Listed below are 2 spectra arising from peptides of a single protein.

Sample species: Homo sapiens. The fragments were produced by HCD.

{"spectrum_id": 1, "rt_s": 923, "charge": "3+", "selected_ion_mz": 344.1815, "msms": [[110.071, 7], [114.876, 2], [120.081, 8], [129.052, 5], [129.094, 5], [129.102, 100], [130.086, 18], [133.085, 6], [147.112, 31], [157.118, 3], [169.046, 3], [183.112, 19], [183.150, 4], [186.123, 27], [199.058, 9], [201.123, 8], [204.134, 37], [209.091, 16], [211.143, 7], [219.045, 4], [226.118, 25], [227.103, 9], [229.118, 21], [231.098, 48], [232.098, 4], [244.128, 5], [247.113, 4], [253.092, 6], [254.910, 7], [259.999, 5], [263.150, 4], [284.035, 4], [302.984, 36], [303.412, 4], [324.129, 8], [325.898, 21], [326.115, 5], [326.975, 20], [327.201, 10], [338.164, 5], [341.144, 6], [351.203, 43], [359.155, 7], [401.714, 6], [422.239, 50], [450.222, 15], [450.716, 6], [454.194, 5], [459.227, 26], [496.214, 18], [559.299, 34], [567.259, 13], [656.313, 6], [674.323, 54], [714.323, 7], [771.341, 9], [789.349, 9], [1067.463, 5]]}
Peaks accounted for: y(1) +K 147.112; y(2) +G 204.134; y(3) +F 351.203; y(4) +A 422.239; y(5) +H 559.299; y(6) +D 674.323; y(7)^2 +K 401.714; y(8)^2 +D 459.227; b(2) +ID 229.118; y(1)-18 129.102; y(1)-17 130.086; y(2)-18 186.123; y(6)-18 656.313; y(8)-18^2 450.222; y(8)-17^2 450.716; a(2) 201.123; internal DK 244.128; internal DH 253.092; internal DHA 324.129; internal DKD 359.155; internal DKDH 496.214; Imm-H 110.071; Imm-F 120.081
Best candidate: IDKDHAFGK, probability 0.99

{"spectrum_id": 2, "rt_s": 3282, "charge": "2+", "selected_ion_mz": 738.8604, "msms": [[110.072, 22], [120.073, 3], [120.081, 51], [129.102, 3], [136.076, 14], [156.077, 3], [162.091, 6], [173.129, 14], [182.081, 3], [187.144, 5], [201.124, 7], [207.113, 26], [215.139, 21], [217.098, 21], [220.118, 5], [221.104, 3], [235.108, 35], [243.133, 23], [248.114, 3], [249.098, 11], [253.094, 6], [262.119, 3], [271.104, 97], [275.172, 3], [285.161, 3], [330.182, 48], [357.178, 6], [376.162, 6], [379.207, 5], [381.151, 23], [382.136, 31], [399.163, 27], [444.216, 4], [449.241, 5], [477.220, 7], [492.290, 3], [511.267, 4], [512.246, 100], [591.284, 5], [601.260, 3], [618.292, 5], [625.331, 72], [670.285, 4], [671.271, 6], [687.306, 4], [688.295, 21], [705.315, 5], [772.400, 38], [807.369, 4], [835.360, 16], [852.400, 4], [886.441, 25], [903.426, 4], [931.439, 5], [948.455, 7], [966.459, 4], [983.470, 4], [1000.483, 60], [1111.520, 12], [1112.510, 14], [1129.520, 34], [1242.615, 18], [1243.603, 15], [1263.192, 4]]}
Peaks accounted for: y(2) +HN[+0.9840] 271.104; y(3) +Q 399.163; y(4) +L 512.246; y(5) +L 625.331; y(6) +F 772.400; y(7) +N 886.441; y(8) +N 1000.483; y(9) +E 1129.520; y(10) +L 1242.615; b(2) +FS 235.108; b(6) 705.315; y(2)-18 253.094; y(3)-18 381.151; y(3)-17 382.136; y(9)-18 1111.520; y(9)-17 1112.510; b(2)-18 217.098; b(3)-18 330.182; b(6)-18 687.306; b(6)-17 688.295; b(7)-17 835.360; b(8)-17 948.455; a(2) 207.113; internal SL-28 173.129; internal SL 201.124; internal LE-28 215.139; internal LE 243.133; internal NF 262.119; internal LEN 357.178; internal NNF 376.162; internal LQH 379.207; internal LLQH 492.290; Imm-H 110.072; Imm-F 120.081
Best candidate: FSLENNFLLQHN[+0.9840], probability 0.99

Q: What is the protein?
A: Signal transducer and activator of transcription 1-alpha/beta (STAT1, P42224).

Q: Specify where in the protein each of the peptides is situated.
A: FSLENNFLLQHN (71-82), IDKDHAFGK (671-679).

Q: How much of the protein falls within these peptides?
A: Together they cover 21 out of 750 residues (3%).